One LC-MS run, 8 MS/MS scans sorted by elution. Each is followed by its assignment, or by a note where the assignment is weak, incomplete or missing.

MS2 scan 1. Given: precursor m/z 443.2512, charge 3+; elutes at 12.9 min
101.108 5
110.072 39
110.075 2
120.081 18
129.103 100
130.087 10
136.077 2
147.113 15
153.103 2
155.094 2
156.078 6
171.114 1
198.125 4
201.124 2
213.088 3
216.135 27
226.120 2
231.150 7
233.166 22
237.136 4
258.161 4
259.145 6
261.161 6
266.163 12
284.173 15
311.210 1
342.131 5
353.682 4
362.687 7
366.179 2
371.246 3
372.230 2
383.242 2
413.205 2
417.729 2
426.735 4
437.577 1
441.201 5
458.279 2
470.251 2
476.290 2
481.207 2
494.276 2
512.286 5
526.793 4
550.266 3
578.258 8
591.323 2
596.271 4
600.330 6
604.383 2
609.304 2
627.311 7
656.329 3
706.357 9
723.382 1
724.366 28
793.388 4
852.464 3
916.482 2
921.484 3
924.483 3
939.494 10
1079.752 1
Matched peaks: 147.113 is y1 +K, 284.173 is y2 +H, 383.242 is y3 +V, 512.286 is y4 +E, 627.311 is y5 +N(deam), 724.366 is y6 +P, 362.687 is y6++, 852.464 is y7 +K, 426.735 is y7++, 939.494 is y8 +S, 470.251 is y8++, 526.793 is y9++ +I, 600.330 is y10++ +F, 476.290 is b4, 604.383 is b5 +K, 591.323 is b10++, 129.103 is y1-H2O, 130.087 is y1-NH3, 266.163 is y2-H2O, 494.276 is y4-H2O, 609.304 is y5-H2O, 706.357 is y6-H2O, 353.682 is y6-H2O++, 417.729 is y7-H2O++, 921.484 is y8-H2O, 258.161 is b2-H2O, 259.145 is b2-NH3, 371.246 is b3-H2O, 372.230 is b3-NH3, 458.279 is b4-H2O, 101.108 is a1, 437.577 is precursor-NH3+++, 198.125 is internal SK-H2O, 201.124 is internal IS, 213.088 is internal PN(deam), 216.135 is internal SK, 233.166 is internal FI-CO, 237.136 is internal VH, 261.161 is internal FI, 342.131 is internal PN(deam)E, 366.179 is internal EVH, 441.201 is internal PN(deam)EV, 481.207 is internal N(deam)EVH, 578.258 is internal PN(deam)EVH, 110.072 is H immonium, 120.081 is F immonium
Best candidate: KFISKPN(deam)EVHK (prob. 99%)
Precursor mass error: +1.6 ppm; Protein's organism: Mus musculus

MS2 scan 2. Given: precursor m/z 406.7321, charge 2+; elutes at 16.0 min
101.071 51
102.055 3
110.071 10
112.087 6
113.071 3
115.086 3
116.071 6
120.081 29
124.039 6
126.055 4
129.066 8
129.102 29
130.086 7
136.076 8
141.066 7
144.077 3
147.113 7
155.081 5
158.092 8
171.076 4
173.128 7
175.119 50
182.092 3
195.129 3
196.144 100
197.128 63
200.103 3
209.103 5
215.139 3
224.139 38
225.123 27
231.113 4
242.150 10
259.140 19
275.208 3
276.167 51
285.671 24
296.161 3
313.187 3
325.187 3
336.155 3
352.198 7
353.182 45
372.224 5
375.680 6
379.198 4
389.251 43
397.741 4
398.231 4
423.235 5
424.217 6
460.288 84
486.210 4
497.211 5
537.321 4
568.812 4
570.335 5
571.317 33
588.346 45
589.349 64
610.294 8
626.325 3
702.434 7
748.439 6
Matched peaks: 175.119 is y1 +R, 276.167 is y2 +T, 389.251 is y3 +L, 460.288 is y4 +A, 588.346 is y5 +Q, 225.123 is b2 +Q(-nh3)L, 353.182 is b3 +Q, 424.217 is b4 +A, 158.092 is y1-NH3, 259.140 is y2-NH3, 372.224 is y3-NH3, 570.335 is y5-H2O, 571.317 is y5-NH3, 285.671 is y5-H2O++, 336.155 is b3-NH3, 197.128 is a2, 325.187 is a3, 200.103 is internal QA, 215.139 is internal LT, 242.150 is internal LQ, 313.187 is internal LQA, 101.071 is Q immonium, 112.087 is R-NH3 immonium
Best candidate: Q(-nh3)LQALTR (prob. 35%); or anything else (prob. 65%)

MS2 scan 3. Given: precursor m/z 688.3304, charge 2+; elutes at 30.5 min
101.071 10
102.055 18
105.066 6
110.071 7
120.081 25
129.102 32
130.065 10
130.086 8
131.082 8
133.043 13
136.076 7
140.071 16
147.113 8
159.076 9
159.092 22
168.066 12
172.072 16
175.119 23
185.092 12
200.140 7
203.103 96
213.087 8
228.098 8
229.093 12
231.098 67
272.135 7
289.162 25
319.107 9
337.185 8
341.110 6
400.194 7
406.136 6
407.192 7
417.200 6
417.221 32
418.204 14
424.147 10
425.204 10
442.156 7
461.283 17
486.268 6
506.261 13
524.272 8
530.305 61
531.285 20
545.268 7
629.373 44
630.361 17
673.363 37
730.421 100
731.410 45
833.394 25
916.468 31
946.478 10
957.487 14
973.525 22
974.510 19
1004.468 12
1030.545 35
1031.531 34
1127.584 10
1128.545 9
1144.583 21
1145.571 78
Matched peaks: 175.119 is y1 +R, 289.162 is y2 +N, 417.221 is y3 +Q, 530.305 is y4 +I, 629.373 is y5 +V, 730.421 is y6 +T, 973.525 is y8 +GW, 1030.545 is y9 +G, 1145.571 is y10 +N(deam), 231.098 is b2 +TE, 272.135 is y2-NH3, 400.194 is y3-NH3, 1128.545 is y10-NH3, 213.087 is b2-H2O, 442.156 is b5-H2O, 203.103 is a2, 101.071 is Q immonium, 102.055 is E immonium, 159.092 is W immonium
Best candidate: TEN(deam)GGWTVIQNR (prob. 99%)
Precursor mass error: -4.8 ppm; Protein's organism: Mus musculus

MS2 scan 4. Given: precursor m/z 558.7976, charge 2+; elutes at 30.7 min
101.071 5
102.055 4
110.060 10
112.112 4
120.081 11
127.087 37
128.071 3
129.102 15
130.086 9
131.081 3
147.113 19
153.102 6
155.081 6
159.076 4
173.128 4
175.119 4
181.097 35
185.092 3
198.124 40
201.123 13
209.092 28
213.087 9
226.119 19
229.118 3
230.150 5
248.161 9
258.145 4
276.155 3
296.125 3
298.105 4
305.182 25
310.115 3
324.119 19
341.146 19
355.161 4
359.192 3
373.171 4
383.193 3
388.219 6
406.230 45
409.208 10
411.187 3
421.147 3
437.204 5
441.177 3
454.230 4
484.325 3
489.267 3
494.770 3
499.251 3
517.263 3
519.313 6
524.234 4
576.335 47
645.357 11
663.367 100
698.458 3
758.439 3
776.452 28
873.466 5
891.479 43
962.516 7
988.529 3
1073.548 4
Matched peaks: 147.113 is y1 +K, 248.161 is y2 +T, 305.182 is y3 +G, 406.230 is y4 +T, 519.313 is y5 +I, 576.335 is y6 +G, 663.367 is y7 +S, 776.452 is y8 +L, 891.479 is y9 +D, 962.516 is y10 +A, 155.081 is b1 +(+26)-Q, 226.119 is b2 +A, 341.146 is b3 +D, 454.230 is b4 +L, 129.102 is y1-H2O, 130.086 is y1-NH3, 230.150 is y2-H2O, 388.219 is y4-H2O, 645.357 is y7-H2O, 758.439 is y8-H2O, 873.466 is y9-H2O, 209.092 is b2-NH3, 324.119 is b3-NH3, 437.204 is b4-NH3, 524.234 is b5-NH3, 127.087 is a1, 198.124 is a2, 131.081 is internal TG-CO, 159.076 is internal TG, 173.128 is internal LS-CO, 201.123 is internal LS, 229.118 is internal DL, 258.145 is internal LSG, 359.192 is internal SGIT, 373.171 is internal DLSG, 101.071 is Q immonium
Best candidate: (+26)-QADLSGITGTK (prob. 85%); or anything else (prob. 15%)
Precursor mass error: -1.4 ppm

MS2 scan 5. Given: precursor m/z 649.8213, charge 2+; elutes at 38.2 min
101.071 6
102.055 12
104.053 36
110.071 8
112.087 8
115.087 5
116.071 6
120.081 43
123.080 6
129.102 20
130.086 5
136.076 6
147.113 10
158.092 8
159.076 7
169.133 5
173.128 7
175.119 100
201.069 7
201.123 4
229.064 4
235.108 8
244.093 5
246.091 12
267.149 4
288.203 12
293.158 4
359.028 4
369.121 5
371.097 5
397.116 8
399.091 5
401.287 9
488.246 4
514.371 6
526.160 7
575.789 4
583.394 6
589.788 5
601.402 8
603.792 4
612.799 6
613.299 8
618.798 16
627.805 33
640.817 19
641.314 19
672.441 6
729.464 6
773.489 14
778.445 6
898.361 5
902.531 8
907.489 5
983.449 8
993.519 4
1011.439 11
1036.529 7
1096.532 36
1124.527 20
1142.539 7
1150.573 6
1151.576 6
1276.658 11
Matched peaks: 175.119 is y1 +R, 288.203 is y2 +L, 401.287 is y3 +L, 514.371 is y4 +L, 601.402 is y5 +S, 672.441 is y6 +A, 773.489 is y7 +T, 902.531 is y8 +E, 246.091 is b2 +MN, 397.116 is b3 +E(na), 526.160 is b4 +E, 898.361 is b8, 1011.439 is b9 +L, 1124.527 is b10 +L, 158.092 is y1-NH3, 583.394 is y5-H2O, 1036.529 is y9-NH3, 1150.573 is y10-NH3, 575.789 is y10-NH3++, 229.064 is b2-NH3, 369.121 is a3, 983.449 is a9, 1096.532 is a10, 640.817 is precursor-H2O++, 641.314 is precursor-NH3++, 159.076 is internal AS, 173.128 is internal SL-CO, 201.123 is internal SL, 102.055 is E immonium, 104.053 is M immonium, 112.087 is R-NH3 immonium, 1151.576 is y10-NH3 13C
Best candidate: MNEETASLLLR + a sodium ion in place of a proton (+21.982 Da) (site open) (prob. 90%)

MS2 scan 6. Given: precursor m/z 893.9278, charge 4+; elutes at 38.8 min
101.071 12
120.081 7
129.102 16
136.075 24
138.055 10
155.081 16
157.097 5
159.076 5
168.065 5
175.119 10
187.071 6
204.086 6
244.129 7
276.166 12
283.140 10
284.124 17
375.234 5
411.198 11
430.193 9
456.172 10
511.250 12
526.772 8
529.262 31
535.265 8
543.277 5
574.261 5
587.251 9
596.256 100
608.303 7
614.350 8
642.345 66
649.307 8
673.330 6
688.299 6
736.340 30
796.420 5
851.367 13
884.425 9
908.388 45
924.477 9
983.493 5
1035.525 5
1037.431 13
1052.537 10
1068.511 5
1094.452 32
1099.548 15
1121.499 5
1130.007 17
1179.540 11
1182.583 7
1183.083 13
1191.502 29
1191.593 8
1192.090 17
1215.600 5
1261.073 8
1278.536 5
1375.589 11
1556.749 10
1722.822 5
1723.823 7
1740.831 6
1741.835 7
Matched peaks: 175.119 is y1 +R, 276.166 is y2 +T, 375.234 is y3 +V, 535.265 is y4 +C(cam), 649.307 is y5 +N, 736.340 is y6 +S, 851.367 is y7 +D, 908.388 is y8 +G, 1037.431 is y9 +E, 1094.452 is y10 +G, 1191.502 is y11 +P, 596.256 is y11++, 1278.536 is y12 +S, 1375.589 is y13 +P, 688.299 is y13++, 1130.007 is y20++, 1179.540 is y21++ +V, 1261.073 is y22++ +Y, 187.071 is b2 +AD, 430.193 is b4 +DK, 529.262 is b5 +V, 642.345 is b6 +L, 796.420 is b8 +PG, 924.477 is b9 +Q, 1052.537 is b10 +Q, 526.772 is b10++, 1215.600 is b11 +Y, 608.303 is b11++, 1099.548 is b19++, 1191.593 is b21++ +PS, 587.251 is y11-H2O++, 1121.499 is y20-NH3++, 511.250 is b5-H2O, 1182.583 is b21-H2O++, 1183.083 is b21-NH3++, 159.076 is a2, 614.350 is a6, 155.081 is internal PG, 244.129 is internal DK, 283.140 is internal PGQ, 284.124 is internal PGE, 411.198 is internal PGQQ, 456.172 is internal PGEGD, 574.261 is internal PGQQY, 673.330 is internal PGQQYV, 101.071 is Q immonium, 136.075 is Y immonium, 1192.090 is b21++ 13C
Best candidate: ADDKVLPGQQYVYVLH(cam)ANEPSPGEGDSNC(cam)VTR (prob. 50%); or ADDKVLPGQQYVYVLHANE(cam)PSPGEGDSNC(cam)VTR (prob. 15%); or anything else (prob. 35%)

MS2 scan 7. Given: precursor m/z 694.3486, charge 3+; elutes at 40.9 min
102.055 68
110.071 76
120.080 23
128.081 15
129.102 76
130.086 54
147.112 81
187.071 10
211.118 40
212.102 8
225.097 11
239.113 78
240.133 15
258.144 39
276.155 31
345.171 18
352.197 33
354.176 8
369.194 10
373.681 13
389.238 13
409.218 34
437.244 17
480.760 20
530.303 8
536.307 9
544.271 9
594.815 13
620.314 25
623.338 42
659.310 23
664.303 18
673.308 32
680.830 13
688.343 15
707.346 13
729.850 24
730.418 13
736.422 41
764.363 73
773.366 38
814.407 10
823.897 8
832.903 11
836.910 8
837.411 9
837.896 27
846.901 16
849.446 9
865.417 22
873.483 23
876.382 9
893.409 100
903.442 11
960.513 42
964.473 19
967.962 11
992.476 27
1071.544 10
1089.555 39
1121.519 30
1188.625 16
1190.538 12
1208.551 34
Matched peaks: none
Best candidate: no peptide assigned

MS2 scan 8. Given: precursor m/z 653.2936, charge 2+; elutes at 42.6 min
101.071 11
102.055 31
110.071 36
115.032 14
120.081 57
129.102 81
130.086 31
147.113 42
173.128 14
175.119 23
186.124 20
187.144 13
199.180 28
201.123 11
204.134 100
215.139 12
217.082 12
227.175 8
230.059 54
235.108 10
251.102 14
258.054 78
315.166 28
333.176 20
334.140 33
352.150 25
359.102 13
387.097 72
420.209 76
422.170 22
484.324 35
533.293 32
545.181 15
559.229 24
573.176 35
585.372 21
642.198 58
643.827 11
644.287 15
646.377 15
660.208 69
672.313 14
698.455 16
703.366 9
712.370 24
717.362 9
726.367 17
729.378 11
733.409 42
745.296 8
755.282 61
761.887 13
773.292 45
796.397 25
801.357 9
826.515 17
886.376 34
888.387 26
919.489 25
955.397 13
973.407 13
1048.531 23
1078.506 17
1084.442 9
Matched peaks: 147.113 is y1 +K, 204.134 is y2 +G, 333.176 is y3 +E, 420.209 is y4 +S, 533.293 is y5 +I, 646.377 is y6 +I, 733.409 is y7 +S, 919.489 is y8 +W, 1048.531 is y9 +E, 258.054 is b2 +C(cam)D(-h2o), 387.097 is b3 +E, 573.176 is b4 +W, 660.208 is b5 +S, 773.292 is b6 +I, 886.376 is b7 +I, 973.407 is b8 +S, 129.102 is y1-H2O, 130.086 is y1-NH3, 186.124 is y2-H2O, 315.166 is y3-H2O, 642.198 is b5-H2O, 755.282 is b6-H2O, 955.397 is b8-H2O, 1084.442 is b9-H2O, 230.059 is a2, 359.102 is a3, 545.181 is a4, 745.296 is a6, 644.287 is precursor-H2O++, 173.128 is internal SI-CO, 199.180 is internal II-CO, 201.123 is internal SI, 217.082 is internal SE, 227.175 is internal II, 102.055 is E immonium
Best candidate: C(cam)D(-h2o)EWSIISEGK (prob. 90%)
Precursor mass error: +1.5 ppm

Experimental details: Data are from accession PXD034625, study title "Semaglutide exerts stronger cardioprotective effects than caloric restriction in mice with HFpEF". organism=Mus musculus. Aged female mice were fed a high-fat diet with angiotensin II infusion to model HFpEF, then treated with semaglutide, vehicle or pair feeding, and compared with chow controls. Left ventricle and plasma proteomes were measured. Proteins from plasma digested with trypsin, peptides fractionated offline (Dionex Ultimate 3000), separated by Easy-nLC 1200 and measured on Orbitrap Exploris 480 or Q Exactive HF; DDA library runs, DIA for samples. Sample details: material: blood plasma. The proteins had been digested by trypsin. The method of fragmentation was HCD.